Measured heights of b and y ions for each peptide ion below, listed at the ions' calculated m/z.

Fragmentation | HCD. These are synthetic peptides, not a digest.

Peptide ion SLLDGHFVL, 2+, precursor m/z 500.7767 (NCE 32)
Mz 132.102 Int 0.27 y(1)
Mz 201.123 Int 1.00 b(2)
Mz 231.170 Int 0.04 y(2)
Mz 314.207 Int 0.04 b(3)
Mz 400.719 Int 0.05 y(7)++
Mz 515.298 Int 0.10 y(4)
Mz 572.319 Int 0.16 y(5)
Mz 623.315 Int 0.14 b(6)
Mz 687.346 Int 0.43 y(6)
Mz 770.383 Int 0.21 b(7)
Mz 800.430 Int 0.64 y(7)
Mz 869.452 Int 0.10 b(8)

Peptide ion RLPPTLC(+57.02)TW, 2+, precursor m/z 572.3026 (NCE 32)
Mz 205.097 Int 1.00 y(1)
Mz 270.192 Int 0.31 b(2)
Mz 306.145 Int 0.56 y(2)
Mz 466.175 Int 0.07 y(3)
Mz 565.346 Int 0.33 b(5)
Mz 678.430 Int 0.82 b(6)
Mz 838.460 Int 0.55 b(7)
Mz 874.413 Int 0.23 y(7)
Mz 939.508 Int 0.48 b(8)

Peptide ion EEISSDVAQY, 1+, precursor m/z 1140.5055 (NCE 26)
Mz 259.092 Int 0.24 b(2)
Mz 310.140 Int 0.29 y(2)
Mz 372.177 Int 0.30 b(3)
Mz 381.177 Int 0.19 y(3)
Mz 459.209 Int 0.15 b(4)
Mz 480.245 Int 0.08 y(4)
Mz 546.241 Int 0.05 b(5)
Mz 595.272 Int 0.08 y(5)
Mz 661.268 Int 0.87 b(6)
Mz 682.304 Int 0.12 y(6)
Mz 760.336 Int 1.00 b(7)
Mz 769.336 Int 0.15 y(7)
Mz 831.373 Int 0.84 b(8)
Mz 882.420 Int 0.11 y(8)
Mz 959.432 Int 0.46 b(9)

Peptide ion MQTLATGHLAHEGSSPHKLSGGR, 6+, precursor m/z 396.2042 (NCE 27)
Mz 145.085 Int 0.02 y(3)++
Mz 175.119 Int 0.06 y(1)
Mz 232.140 Int 0.02 y(2)
Mz 260.106 Int 0.29 b(2)
Mz 284.500 Int 0.05 y(8)+++
Mz 289.162 Int 0.15 y(3)
Mz 309.190 Int 0.20 y(6)++
Mz 361.154 Int 0.19 b(3)
Mz 376.194 Int 0.61 y(4)
Mz 377.720 Int 0.18 y(7)++
Mz 426.246 Int 0.37 y(8)++
Mz 450.229 Int 0.21 y(13)+++
Mz 469.762 Int 0.06 y(9)++
Mz 473.908 Int 0.05 y(14)+++
Mz 474.238 Int 0.16 b(4)
Mz 489.278 Int 1.00 y(5)
Mz 511.602 Int 0.15 y(15)+++
Mz 513.278 Int 0.08 y(10)++
Mz 541.789 Int 0.35 y(11)++
Mz 557.289 Int 0.20 y(16)+++
Mz 576.296 Int 0.45 y(17)+++
Mz 606.310 Int 0.27 y(12)++
Mz 609.978 Int 0.34 y(18)+++
Mz 617.373 Int 0.32 y(6)
Mz 633.658 Int 0.29 y(19)+++
Mz 674.839 Int 0.16 y(13)++
Mz 710.358 Int 0.14 y(14)++
Mz 754.432 Int 0.05 y(7)
Mz 766.900 Int 0.10 y(15)++
Mz 851.485 Int 0.05 y(8)

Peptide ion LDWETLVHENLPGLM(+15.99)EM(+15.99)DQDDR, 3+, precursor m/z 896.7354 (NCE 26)
Mz 175.119 Int 0.02 y(1)
Mz 229.118 Int 0.05 b(2)
Mz 290.146 Int 0.08 y(2)
Mz 415.198 Int 0.04 b(3)
Mz 533.231 Int 0.04 y(4)
Mz 536.190 Int 0.05 y(8)++
Mz 544.240 Int 0.03 b(4)
Mz 592.732 Int 0.03 y(9)++
Mz 619.296 Int 0.09 b(10)++
Mz 648.258 Int 0.03 y(5)
Mz 669.769 Int 1.00 y(11)++
Mz 675.838 Int 0.05 b(11)++
Mz 726.311 Int 0.03 y(12)++
Mz 752.875 Int 0.04 b(13)++
Mz 795.294 Int 0.08 y(6)
Mz 916.383 Int 0.05 y(15)++
Mz 924.336 Int 0.12 y(7)
Mz 965.917 Int 0.03 y(16)++
Mz 1022.459 Int 0.04 y(17)++
Mz 1071.372 Int 0.12 y(8)
Mz 1072.983 Int 0.12 y(18)++
Mz 1123.542 Int 0.04 b(9)
Mz 1230.544 Int 0.10 y(20)++
Mz 1237.585 Int 0.16 b(10)
Mz 1241.477 Int 0.03 y(10)
Mz 1288.057 Int 0.05 y(21)++
Mz 1338.530 Int 0.22 y(11)
Mz 1350.669 Int 0.43 b(11)
Mz 1617.827 Int 0.03 b(14)

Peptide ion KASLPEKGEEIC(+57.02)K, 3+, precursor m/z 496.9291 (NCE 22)
Mz 147.113 Int 0.09 y(1)
Mz 200.139 Int 0.08 b(2)
Mz 249.158 Int 0.01 b(5)++
Mz 287.171 Int 0.02 b(3)
Mz 307.143 Int 0.07 y(2)
Mz 368.171 Int 0.05 y(6)++
Mz 377.727 Int 0.05 b(7)++
Mz 400.255 Int 0.13 b(4)
Mz 406.237 Int 0.04 b(8)++
Mz 420.228 Int 0.07 y(3)
Mz 432.218 Int 0.16 y(7)++
Mz 470.759 Int 0.05 b(9)++
Mz 535.280 Int 0.07 b(10)++
Mz 545.266 Int 0.32 y(9)++
Mz 549.270 Int 0.08 y(4)
Mz 591.822 Int 0.05 b(11)++
Mz 601.808 Int 0.05 y(10)++
Mz 626.351 Int 0.19 b(6)
Mz 645.324 Int 0.45 y(11)++
Mz 671.837 Int 0.10 b(12)++
Mz 678.313 Int 0.03 y(5)
Mz 680.842 Int 1.00 y(12)++
Mz 735.334 Int 0.25 y(6)
Mz 754.446 Int 0.05 b(7)
Mz 863.429 Int 0.02 y(7)
Mz 1089.525 Int 0.02 y(9)

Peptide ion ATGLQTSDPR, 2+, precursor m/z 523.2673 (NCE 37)
Mz 173.092 Int 0.04 b(2)
Mz 175.119 Int 0.09 y(1)
Mz 230.114 Int 0.05 b(3)
Mz 272.172 Int 1.00 y(2)
Mz 343.198 Int 0.02 b(4)
Mz 474.231 Int 0.02 y(4)
Mz 575.278 Int 0.06 y(5)
Mz 703.337 Int 0.09 y(6)
Mz 816.421 Int 0.01 y(7)
Mz 873.442 Int 0.06 y(8)
Mz 974.490 Int 0.01 y(9)

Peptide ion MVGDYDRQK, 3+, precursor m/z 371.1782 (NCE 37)
Mz 147.113 Int 1.00 y(1)
Mz 231.116 Int 0.59 b(2)
Mz 403.165 Int 0.06 b(4)
Mz 431.272 Int 0.23 y(3)
Mz 546.299 Int 0.29 y(4)
Mz 709.363 Int 0.28 y(5)
Mz 824.390 Int 0.06 y(6)
Mz 881.411 Int 0.25 y(7)

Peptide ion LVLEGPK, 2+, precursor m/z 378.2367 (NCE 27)
Mz 147.113 Int 0.06 y(1)
Mz 213.160 Int 0.17 b(2)
Mz 244.166 Int 0.05 y(2)
Mz 301.187 Int 0.18 y(3)
Mz 430.230 Int 0.09 y(4)
Mz 543.314 Int 1.00 y(5)
Mz 642.382 Int 0.30 y(6)

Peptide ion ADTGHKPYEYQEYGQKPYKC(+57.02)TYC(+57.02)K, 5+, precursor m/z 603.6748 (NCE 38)
Mz 147.113 Int 0.24 y(1)
Mz 187.071 Int 0.54 b(2)
Mz 288.119 Int 0.04 b(3)
Mz 307.143 Int 1.00 y(2)
Mz 366.146 Int 0.06 y(5)++
Mz 373.837 Int 0.02 y(8)+++
Mz 430.194 Int 0.05 y(6)++
Mz 435.709 Int 0.02 b(8)++
Mz 470.207 Int 0.34 y(3)
Mz 482.199 Int 0.19 b(5)
Mz 500.230 Int 0.14 b(9)++
Mz 511.725 Int 0.05 y(7)++
Mz 528.232 Int 0.03 b(13)+++
Mz 532.583 Int 0.02 y(12)+++
Mz 560.252 Int 0.40 y(8)++
Mz 571.254 Int 0.36 y(4)
Mz 581.762 Int 0.17 b(10)++
Mz 610.294 Int 0.19 b(6)
Mz 618.283 Int 0.04 y(14)+++
Mz 624.299 Int 0.17 y(9)++
Mz 645.791 Int 0.09 b(11)++
Mz 710.312 Int 0.07 b(12)++
Mz 716.839 Int 0.21 y(11)++
Mz 731.285 Int 0.44 y(5)
Mz 798.371 Int 0.16 y(12)++
Mz 815.371 Int 0.04 b(20)+++
Mz 859.380 Int 0.21 y(6)
Mz 862.892 Int 0.10 y(13)++
Mz 870.410 Int 0.04 b(8)
Mz 884.384 Int 0.02 b(15)++
Mz 999.453 Int 0.07 b(9)
Mz 1008.453 Int 0.03 y(15)++
Mz 1022.443 Int 0.12 y(7)
Mz 1072.974 Int 0.02 y(16)++
Mz 1119.496 Int 0.66 y(8)
Mz 1162.516 Int 0.04 b(10)
Mz 1247.591 Int 0.07 y(9)
Mz 1432.671 Int 0.02 y(11)
Mz 1595.734 Int 0.02 y(12)

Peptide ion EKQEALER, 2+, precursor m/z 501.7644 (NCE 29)
Mz 175.119 Int 0.22 y(1)
Mz 258.145 Int 0.11 b(2)
Mz 304.162 Int 0.12 y(2)
Mz 350.187 Int 0.03 b(6)++
Mz 386.203 Int 0.14 b(3)
Mz 417.246 Int 0.19 y(3)
Mz 437.243 Int 0.23 y(7)++
Mz 488.283 Int 0.39 y(4)
Mz 617.325 Int 0.67 y(5)
Mz 745.384 Int 1.00 y(6)